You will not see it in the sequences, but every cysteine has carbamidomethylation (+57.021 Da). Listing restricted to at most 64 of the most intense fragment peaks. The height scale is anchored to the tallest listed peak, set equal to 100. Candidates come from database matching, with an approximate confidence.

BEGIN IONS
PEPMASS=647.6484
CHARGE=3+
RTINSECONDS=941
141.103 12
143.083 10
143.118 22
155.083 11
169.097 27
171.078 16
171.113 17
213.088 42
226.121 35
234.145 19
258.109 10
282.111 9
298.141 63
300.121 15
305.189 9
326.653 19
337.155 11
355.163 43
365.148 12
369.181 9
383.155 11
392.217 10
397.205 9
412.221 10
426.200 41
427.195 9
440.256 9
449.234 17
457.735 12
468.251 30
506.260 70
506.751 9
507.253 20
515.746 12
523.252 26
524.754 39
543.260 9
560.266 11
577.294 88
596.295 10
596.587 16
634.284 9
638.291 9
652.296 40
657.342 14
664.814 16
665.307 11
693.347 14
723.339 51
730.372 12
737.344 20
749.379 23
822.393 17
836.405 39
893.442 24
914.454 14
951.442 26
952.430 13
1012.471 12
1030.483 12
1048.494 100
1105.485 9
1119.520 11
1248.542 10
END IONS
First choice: VAPAEPQEAPDSTAAGGSASK (0.99)
Error: +5.7 ppm
Bond coverage: 13 of 20
Protein: Triokinase/FMN cyclase (TKFC, Q3LXA3)
Precursor neutral mass: 1939.923 Da
Peak identities:
| m/z | ion |
|---|---|
| 141.103 | internal AP-CO |
| 143.083 | internal AA |
| 143.118 | a2 |
| 169.097 | internal AP |
| 171.113 | b2 |
| 213.088 | internal PD |
| 226.121 | internal PQ |
| 234.145 | y2 |
| 258.109 | internal QE |
| 282.111 | internal PDS-H2O |
| 298.141 | internal PAE |
| 300.121 | internal PDS |
| 355.163 | internal EPQ |
| 369.181 | internal APAE |
| 392.217 | y4 |
| 426.200 | internal AEPQ |
| 449.234 | y5 |
| 468.251 | b5 |
| 506.260 | y6 |
| 515.746 | y12-H2O++ |
| 523.252 | internal PAEPQ |
| 524.754 | y12++ |
| 560.266 | y13++ |
| 577.294 | y7 |
| 652.296 | internal PAEPQE |
| 693.347 | b7 |
| 737.344 | y16++ |
| 749.379 | y9 |
| 822.393 | b8 |
| 836.405 | y10 |
| 893.442 | b9 |
| 951.442 | y11 |
| 1030.483 | y12-H2O |
| 1048.494 | y12 |
| 1119.520 | y13 |

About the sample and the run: Organism of origin: Homo sapiens. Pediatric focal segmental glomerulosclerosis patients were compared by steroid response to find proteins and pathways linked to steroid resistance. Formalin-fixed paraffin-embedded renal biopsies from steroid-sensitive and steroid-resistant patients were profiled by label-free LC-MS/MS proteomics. Sample details: material: kidney biopsy, formalin-fixed paraffin-embedded; clinical group: focal segmental glomerulosclerosis (children). The enzyme used for digestion was trypsin. Instrument = Q Exactive HF; fragmentation = HCD.